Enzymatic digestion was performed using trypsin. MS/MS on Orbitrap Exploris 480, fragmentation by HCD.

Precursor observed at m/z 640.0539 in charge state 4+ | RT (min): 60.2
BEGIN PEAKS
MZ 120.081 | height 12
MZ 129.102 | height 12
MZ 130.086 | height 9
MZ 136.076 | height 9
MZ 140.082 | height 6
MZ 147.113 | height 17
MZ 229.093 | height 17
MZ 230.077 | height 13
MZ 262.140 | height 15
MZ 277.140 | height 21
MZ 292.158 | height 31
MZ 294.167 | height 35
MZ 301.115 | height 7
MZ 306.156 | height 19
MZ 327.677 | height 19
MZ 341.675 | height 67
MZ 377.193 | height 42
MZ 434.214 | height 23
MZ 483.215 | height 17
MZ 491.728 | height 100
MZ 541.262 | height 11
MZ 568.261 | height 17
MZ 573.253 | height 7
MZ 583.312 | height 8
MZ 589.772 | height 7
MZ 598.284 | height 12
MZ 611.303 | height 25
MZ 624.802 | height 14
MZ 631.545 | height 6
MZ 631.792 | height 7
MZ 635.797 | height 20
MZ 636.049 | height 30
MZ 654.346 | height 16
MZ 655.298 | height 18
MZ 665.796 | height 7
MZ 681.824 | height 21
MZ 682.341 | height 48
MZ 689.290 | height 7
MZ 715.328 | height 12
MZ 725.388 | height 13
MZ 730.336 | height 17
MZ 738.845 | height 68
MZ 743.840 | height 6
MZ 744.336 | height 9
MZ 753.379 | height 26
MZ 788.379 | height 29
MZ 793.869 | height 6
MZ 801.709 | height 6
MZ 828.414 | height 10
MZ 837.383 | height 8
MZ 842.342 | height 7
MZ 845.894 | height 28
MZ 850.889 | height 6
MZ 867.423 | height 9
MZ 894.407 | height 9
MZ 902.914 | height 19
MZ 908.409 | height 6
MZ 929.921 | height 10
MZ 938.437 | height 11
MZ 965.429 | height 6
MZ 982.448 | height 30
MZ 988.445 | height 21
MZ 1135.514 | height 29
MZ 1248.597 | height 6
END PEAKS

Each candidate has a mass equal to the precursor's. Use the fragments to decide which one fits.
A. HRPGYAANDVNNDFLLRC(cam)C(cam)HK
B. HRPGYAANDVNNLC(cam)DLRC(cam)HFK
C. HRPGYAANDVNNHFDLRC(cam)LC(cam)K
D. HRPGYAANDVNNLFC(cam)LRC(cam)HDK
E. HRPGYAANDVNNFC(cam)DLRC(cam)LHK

D (HRPGYAANDVNNLFC(cam)LRC(cam)HDK). Matches among the b and y ions: 23 for A, 25 for B, 23 for C, 29 for D and 23 for E.

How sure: 0.99
Ions assigned: 147.113 [y1+] | 262.140 [y2+] | 715.328 [y5+] | 828.414 [y6+] | 988.445 [y7+] | 1135.514 [y8+] | 568.261 [y8++] | 1248.597 [y9+] | 624.802 [y9++] | 681.824 [y10++] | 738.845 [y11++] | 788.379 [y12++] | 845.894 [y13++] | 902.914 [y14++] | 938.437 [y15++] | 294.167 [b2+] | 611.303 [b5+] | 306.156 [b5++] | 682.341 [b6+] | 341.675 [b6++] | 753.379 [b7+] | 377.193 [b7++] | 867.423 [b8+] | 434.214 [b8++] | 982.448 [b9+] | 491.728 [b9++] | 541.262 [b10++] | 598.284 [b11++] | 655.298 [b12++] | 129.102 [y1-H2O+] | 130.086 [y1-NH3+] | 730.336 [y11-NH3++] | 837.383 [y13-NH3++] | 894.407 [y14-NH3++] | 929.921 [y15-NH3++] | 277.140 [b2-NH3+] | 965.429 [b9-NH3+] | 483.215 [b9-NH3++] | 589.772 [b11-NH3++] | 583.312 [a5+] | 654.346 [a6+] | 725.388 [a7+] | 635.797 [p-NH3++++] | 229.093 [int(NN)] | 230.077 [int(ND)] | 301.115 [int(AND)] | 120.081 [immonium F] | 136.076 [immonium Y] | 636.049 [p-NH3++++ M+1]